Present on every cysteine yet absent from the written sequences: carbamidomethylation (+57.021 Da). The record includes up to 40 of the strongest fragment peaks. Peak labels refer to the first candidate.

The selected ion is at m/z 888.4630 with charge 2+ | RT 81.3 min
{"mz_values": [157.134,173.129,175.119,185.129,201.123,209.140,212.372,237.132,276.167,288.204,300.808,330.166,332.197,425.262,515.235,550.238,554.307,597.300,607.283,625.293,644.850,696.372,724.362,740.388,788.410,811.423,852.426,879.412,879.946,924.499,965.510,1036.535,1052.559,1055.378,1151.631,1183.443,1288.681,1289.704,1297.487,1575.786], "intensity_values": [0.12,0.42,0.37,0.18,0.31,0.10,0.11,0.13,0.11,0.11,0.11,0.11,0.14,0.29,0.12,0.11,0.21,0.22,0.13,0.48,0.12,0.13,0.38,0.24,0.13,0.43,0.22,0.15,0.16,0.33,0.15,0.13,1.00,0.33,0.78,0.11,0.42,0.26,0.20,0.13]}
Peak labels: {"175.119": "y(1)", "288.204": "y(2)", "425.262": "y(3)", "554.307": "y(4)", "740.388": "y(5)", "811.423": "y(6)", "924.499": "y(7)", "1052.559": "y(8)", "1151.631": "y(9)", "1288.681": "y(10)", "644.850": "y(10)^2", "1575.786": "y(13)", "788.410": "y(13)^2", "201.123": "b(2)", "330.166": "b(3)", "625.293": "b(6)", "724.362": "b(7)", "852.426": "b(8)", "965.510": "b(9)", "1036.535": "b(10)", "607.283": "b(6)-18", "173.129": "a(2)", "597.300": "a(6)", "696.372": "a(7)", "879.946": "prec-17^2", "157.134": "int LA-28", "185.129": "int LA"}
Hits: {"TVESAHVQLAWEHIR": "99%"}
Mods: none
Calculated monoisotopic mass: 1774.9115 Da
Precursor error: -0.0 ppm
Cleavages seen: 12 of 14
Measured neutral mass: 1774.911 Da

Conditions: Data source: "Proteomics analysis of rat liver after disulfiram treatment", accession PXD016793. The sample analysed here came from Rattus norvegicus. enzyme=trypsin. Acquisition: HCD on Q Exactive.